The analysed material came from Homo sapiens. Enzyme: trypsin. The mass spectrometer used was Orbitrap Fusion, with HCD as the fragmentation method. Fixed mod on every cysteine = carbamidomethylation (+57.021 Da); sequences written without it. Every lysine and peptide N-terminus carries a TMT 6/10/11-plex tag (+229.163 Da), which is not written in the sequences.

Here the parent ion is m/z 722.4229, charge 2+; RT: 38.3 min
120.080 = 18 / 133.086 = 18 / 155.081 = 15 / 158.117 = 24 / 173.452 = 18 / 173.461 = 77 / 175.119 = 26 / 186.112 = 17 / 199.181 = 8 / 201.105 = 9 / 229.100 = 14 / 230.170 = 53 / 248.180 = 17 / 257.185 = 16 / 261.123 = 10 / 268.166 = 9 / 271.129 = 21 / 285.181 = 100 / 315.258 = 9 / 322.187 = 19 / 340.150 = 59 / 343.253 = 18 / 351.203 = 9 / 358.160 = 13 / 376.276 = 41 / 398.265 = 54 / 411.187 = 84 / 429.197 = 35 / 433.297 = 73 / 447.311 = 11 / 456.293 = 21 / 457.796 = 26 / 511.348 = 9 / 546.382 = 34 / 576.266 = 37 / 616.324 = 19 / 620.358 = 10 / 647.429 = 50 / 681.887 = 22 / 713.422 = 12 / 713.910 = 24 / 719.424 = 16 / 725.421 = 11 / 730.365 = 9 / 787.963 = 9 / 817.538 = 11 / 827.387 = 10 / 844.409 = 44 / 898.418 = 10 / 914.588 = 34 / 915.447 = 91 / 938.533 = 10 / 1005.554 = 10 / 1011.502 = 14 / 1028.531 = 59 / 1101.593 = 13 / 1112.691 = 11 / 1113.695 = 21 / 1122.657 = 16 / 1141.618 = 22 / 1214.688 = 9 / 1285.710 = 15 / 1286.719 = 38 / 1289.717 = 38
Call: LYNVMFAK
ID confidence: high, 90%
Mods: only the fixed ones
Monoisotopic mass: 1442.8361 Da
Matched intensity: 15%
Bonds covered: 6 of 7
Protein: A-kinase anchor protein 3 (AKAP3, O75969)
Protein's organism: Homo sapiens
Observed mass: 1442.831 Da
Annotation: 376.276 (y1); 447.311 (y2); 725.421 (y4); 938.533 (y6); 1101.593 (y7); 343.253 (b1); 620.358 (b3); 719.424 (b4); 315.258 (a1); 713.422 (parent-H2O++); 713.910 (parent-NH3++); 120.080 (immonium F); 230.170 (whole tag)